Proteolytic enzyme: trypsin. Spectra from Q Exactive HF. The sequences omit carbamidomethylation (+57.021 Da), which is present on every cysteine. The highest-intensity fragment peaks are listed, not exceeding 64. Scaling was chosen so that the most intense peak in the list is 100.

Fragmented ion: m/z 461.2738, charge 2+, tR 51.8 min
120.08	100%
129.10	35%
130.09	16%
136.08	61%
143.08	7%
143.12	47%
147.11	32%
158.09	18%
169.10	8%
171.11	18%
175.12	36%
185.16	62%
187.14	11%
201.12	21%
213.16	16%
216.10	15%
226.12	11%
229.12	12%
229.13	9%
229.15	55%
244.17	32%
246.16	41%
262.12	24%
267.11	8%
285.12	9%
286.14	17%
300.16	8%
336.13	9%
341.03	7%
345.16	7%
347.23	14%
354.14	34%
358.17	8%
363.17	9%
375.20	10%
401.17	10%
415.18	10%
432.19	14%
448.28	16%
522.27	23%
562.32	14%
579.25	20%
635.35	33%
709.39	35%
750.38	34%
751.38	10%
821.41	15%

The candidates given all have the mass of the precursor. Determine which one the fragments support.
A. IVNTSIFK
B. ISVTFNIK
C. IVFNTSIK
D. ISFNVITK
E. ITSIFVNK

C
Series b and y, matched ions: 3 for A, 2 for B, 6 for C, 2 for D and 2 for E.

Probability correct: 0.99
Interpreted peaks: 147.11: y1, 347.23: y3, 448.28: y4, 562.32: y5, 709.39: y6, 213.16: b2, 129.10: y1-H2O, 130.09: y1-NH3, 185.16: a2, 363.17: internal FNT, 120.08: imm. F